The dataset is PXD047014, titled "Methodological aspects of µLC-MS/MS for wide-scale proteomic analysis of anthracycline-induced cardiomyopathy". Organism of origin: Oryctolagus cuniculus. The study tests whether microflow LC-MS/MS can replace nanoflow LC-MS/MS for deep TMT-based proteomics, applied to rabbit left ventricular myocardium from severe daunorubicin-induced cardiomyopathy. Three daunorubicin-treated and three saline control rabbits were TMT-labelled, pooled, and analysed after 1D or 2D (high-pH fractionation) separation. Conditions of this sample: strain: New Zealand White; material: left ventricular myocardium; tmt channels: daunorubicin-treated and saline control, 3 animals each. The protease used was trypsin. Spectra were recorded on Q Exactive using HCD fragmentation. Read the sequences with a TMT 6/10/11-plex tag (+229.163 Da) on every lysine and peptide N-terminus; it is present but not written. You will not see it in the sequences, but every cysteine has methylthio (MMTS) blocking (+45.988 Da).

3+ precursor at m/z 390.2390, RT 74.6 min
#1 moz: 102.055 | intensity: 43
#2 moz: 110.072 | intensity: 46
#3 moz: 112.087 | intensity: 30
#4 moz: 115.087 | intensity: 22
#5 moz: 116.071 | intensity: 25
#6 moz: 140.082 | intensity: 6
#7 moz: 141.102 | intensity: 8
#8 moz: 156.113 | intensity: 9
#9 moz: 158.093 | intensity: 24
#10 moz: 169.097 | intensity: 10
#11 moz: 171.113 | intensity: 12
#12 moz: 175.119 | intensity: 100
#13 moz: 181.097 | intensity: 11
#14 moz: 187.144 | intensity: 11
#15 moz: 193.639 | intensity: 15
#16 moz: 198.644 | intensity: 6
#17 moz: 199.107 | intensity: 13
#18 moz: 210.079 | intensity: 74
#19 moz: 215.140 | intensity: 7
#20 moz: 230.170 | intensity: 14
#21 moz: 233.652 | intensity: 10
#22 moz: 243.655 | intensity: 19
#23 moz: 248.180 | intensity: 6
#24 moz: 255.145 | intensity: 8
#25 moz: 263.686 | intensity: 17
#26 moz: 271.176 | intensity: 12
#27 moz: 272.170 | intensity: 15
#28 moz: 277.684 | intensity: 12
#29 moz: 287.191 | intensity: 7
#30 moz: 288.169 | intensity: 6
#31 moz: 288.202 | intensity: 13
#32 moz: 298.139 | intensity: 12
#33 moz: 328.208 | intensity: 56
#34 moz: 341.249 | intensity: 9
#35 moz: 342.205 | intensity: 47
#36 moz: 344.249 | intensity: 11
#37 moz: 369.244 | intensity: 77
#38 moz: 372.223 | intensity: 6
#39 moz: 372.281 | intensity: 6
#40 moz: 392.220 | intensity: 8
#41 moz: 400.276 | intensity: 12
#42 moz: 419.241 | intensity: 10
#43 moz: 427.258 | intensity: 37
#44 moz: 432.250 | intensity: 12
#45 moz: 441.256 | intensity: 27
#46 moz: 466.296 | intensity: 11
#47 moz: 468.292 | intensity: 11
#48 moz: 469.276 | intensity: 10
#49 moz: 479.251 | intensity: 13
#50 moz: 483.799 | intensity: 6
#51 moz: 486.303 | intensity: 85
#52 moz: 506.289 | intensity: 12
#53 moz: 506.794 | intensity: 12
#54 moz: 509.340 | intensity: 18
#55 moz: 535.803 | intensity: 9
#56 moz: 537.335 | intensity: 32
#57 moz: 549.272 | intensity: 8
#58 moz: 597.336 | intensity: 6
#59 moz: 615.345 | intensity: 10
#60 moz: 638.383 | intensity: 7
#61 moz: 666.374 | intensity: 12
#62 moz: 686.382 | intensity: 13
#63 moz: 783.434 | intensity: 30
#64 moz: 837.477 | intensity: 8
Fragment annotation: [(175.119, "y1+"), (288.202, "y2+"), (486.303, "y4+"), (243.655, "y4++"), (615.345, "y5+"), (686.382, "y6+"), (783.434, "y7+"), (392.220, "y7++"), (193.639, "b1++"), (277.684, "b3++"), (342.205, "b4++"), (441.256, "b6++"), (158.093, "y1-NH3+"), (271.176, "y2-NH3+"), (372.223, "y3-NH3+"), (468.292, "y4-H2O+"), (469.276, "y4-NH3+"), (597.336, "y5-H2O+"), (466.296, "b2-NH3+"), (233.652, "b2-NH3++"), (537.335, "b3-NH3+"), (666.374, "b4-NH3+"), (432.250, "b6-H2O++"), (141.102, "int(PA-CO)"), (169.097, "int(PA)"), (171.113, "int(PT-CO)"), (181.097, "int(PT-H2O)"), (187.144, "int(TI-CO)"), (199.107, "int(PT)"), (215.140, "int(TI)"), (298.139, "int(PAE)"), (102.055, "imm. E"), (112.087, "imm. R-NH3"), (230.170, "whole tag")]
Putative peptide: RPAEPTIR 0.99
Mods: only the fixed ones; Calculated monoisotopic mass: 1167.6927 Da; Share of listed intensity explained: 55%; Cleavages seen: 6 of 7; Protein match: NADH dehydrogenase [ubiquinone] 1 beta subcomplex subunit 11, mitochondrial (NDUFB11, G1SV04); Precursor neutral mass: 1167.695 Da